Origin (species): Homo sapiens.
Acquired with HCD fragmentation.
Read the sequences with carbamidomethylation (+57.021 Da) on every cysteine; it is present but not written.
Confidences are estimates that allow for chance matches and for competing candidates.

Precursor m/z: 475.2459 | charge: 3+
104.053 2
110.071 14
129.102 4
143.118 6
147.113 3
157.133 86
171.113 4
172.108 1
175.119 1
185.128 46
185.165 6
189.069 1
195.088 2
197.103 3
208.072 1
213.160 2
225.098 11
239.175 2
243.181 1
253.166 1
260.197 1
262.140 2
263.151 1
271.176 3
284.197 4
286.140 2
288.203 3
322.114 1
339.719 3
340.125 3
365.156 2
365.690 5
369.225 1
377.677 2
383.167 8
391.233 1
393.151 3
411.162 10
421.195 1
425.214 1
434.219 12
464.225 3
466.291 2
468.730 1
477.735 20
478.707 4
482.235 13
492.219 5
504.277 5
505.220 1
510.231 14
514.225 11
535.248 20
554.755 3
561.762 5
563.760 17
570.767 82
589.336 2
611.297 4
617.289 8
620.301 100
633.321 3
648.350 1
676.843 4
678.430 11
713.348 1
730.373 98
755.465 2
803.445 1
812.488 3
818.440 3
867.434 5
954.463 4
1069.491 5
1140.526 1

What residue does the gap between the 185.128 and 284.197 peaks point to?
Here the gap is 99.069, a match for valine (V) with its residue mass of 99.068.

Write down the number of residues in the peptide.
It contains 13 residues.

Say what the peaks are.
y2 +RI 288.203 | y4 +SE 504.277 | y5 +E 633.321 | y6 +P 730.373 | y6++ 365.690 | y7 +H 867.434 | y7++ 434.219 | y8 +S 954.463 | y8++ 477.735 | y9 +D 1069.491 | y9++ 535.248 | y10 +A 1140.526 | y10++ 570.767 | y11++ +V 620.301 | y12++ +L 676.843 | b2 +AL 185.128 | b3 +V 284.197 | y2-NH3 271.176 | y6-NH3 713.348 | y7-H2O++ 425.214 | y8-H2O++ 468.730 | y10-H2O++ 561.762 | y11-H2O++ 611.297 | a2 157.133 | internal VA-CO 143.118 | internal VA 171.113 | internal LV-CO 185.165 | internal SH-CO 197.103 | internal LV 213.160 | internal SH 225.098 | internal VAD 286.140 | internal DSH-H2O 322.114 | internal DSH 340.125 | internal ADSH 411.162 | immonium H 110.071

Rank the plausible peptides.
ALVADSHPESERI (almost certain)

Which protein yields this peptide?
Spectrin beta chain, non-erythrocytic 1 (SPTBN1, Q01082), residues 1657 to 1669.

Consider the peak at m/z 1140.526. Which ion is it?
m/z 1140.526 is due to y10, that is, the last 10 residues (ADSHPESERI), charge 1+.

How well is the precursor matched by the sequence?
The calculated m/z comes out at 475.2440, for an error of +3.9 ppm.

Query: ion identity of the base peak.
At m/z 620.301 the ion is y11++, which denotes the last 11 residues (VADSHPESERI), charge 2+.